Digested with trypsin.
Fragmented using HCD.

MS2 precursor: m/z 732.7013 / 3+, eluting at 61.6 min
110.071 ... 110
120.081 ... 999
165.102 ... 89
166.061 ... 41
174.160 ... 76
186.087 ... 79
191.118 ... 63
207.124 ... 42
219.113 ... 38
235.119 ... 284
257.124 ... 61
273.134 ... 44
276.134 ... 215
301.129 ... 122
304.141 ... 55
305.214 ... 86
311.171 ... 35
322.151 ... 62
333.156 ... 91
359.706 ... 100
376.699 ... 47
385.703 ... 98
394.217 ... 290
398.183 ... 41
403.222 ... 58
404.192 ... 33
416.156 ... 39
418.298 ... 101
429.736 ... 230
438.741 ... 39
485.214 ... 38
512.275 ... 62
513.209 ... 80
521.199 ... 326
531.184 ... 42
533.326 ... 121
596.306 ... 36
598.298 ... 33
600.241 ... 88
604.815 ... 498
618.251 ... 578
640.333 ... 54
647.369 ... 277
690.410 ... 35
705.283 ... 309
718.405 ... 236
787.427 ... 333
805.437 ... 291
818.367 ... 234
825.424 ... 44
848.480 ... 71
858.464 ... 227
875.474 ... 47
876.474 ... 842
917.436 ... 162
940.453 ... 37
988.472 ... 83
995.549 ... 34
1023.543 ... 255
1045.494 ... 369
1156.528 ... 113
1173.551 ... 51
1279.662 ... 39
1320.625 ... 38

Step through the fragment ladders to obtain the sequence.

In neutral form, the 3+ precursor at m/z 732.7013 has a mass of 2195.082 Da.

y ions: C-terminus first, starting mass water plus a proton (19.018):
y ion 521.199: +502.181 = residues left unassigned
y ion 618.251: +97.052 = P
y ion 705.283: +87.032 = S
y ion 818.367: +113.084 = L/I
y ion 917.436: +99.069 = V
y ion 988.472: +71.036 = A
y ion 1045.494: +57.022 = G
y ion 1173.551: +128.057 = Q
y ion 1320.625: +147.074 = F
Delta (MH+ - last y): 875.46 = residues left unassigned

b-ion series, N-terminus onward, starting at 1.007 (a proton):
b1 418.298: +417.291 = L/I with the terminal +304.21
b2 533.326: +115.028 = D
b3 647.369: +114.043 = N
b4 718.405: +71.036 = A
b5 805.437: +87.032 = S
b6 876.474: +71.037 = A
b7 1023.543: +147.069 = F
b ion 1279.662: +256.119 = a mass that would fit Q + Q

From these steps alone: [TMTpro]-LDNASAFQGAVLSP<gap 502.181>. L = Leu or Ile.

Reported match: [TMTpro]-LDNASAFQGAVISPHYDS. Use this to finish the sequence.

HYDS accounts for the 502.181 gap (calc. 502.181).
Total: 2195.082 Da calculated, 2195.082 Da from the precursor.

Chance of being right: 99%
Interpreted peaks:
imm(F) 120.081
b6 876.474
y5 618.251
y10 1045.494
b5-H2O 787.427
y4 521.199
y6 705.283
b5 805.437
int PH 235.119
b3 647.369
b7 1023.543
b4 718.405
y7 818.367
b6-H2O 858.464
int FQ 276.134
y8 917.436
int HY 301.129
b2 533.326
y11-NH3 1156.528
imm(H) 110.071
b1 418.298
int FQG 333.156
y5-H2O 600.241
cleaved tag 305.214
y9 988.472
int PHYD 513.209
int NA 186.087
a6 848.480
int AF-CO 191.118
int SPH 322.151
int QGA 257.124
int SPH-H2O 304.141
y11 1173.551
int HY-CO 273.134
int PH-CO 207.124
int PHY 398.183
int HYD 416.156
b10 1279.662
int SPHY 485.214
int AF 219.113
y12 1320.625
a4 690.410
a7 995.549
int AFQG 404.192